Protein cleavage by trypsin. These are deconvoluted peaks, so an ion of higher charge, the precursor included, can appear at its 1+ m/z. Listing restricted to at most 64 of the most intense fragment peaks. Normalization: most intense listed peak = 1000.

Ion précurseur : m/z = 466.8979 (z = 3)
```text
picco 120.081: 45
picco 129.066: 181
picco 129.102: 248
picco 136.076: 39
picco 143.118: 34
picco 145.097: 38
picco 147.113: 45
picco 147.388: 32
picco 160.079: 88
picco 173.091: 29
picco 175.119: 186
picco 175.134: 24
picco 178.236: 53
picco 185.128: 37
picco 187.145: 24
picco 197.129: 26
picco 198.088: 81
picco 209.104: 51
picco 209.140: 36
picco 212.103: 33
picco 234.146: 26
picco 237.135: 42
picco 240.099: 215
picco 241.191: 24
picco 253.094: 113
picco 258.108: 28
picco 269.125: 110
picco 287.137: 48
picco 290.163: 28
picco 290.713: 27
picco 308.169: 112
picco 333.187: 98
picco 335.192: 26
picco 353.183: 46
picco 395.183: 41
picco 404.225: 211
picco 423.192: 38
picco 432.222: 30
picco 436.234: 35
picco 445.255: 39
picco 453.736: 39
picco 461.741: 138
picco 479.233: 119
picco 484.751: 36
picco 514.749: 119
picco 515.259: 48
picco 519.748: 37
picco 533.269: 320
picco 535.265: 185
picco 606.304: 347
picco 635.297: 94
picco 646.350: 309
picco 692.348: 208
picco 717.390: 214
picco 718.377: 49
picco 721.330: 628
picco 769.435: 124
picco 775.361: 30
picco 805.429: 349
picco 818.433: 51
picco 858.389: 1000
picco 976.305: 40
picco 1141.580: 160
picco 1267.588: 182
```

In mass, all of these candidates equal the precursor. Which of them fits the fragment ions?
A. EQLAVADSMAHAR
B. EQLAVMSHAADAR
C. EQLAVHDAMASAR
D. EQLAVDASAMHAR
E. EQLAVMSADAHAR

C
Matching b and y ions: 6 for A, 8 for B, 11 for C, 6 for D and 6 for E.

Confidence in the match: confident, 99%
Assignments: 175.119: y1, 333.187: y3, 404.225: y4, 535.265: y5, 606.304: y6, 721.330: y7, 858.389: y8, 479.233: y9^2+, 514.749: y10^2+, 1141.580: y11, 258.108: b2, 240.099: b2-H2O, 353.183: b3-H2O, 185.128: internal LA, 209.140: internal VH-CO, 237.135: internal VH, 253.094: internal HD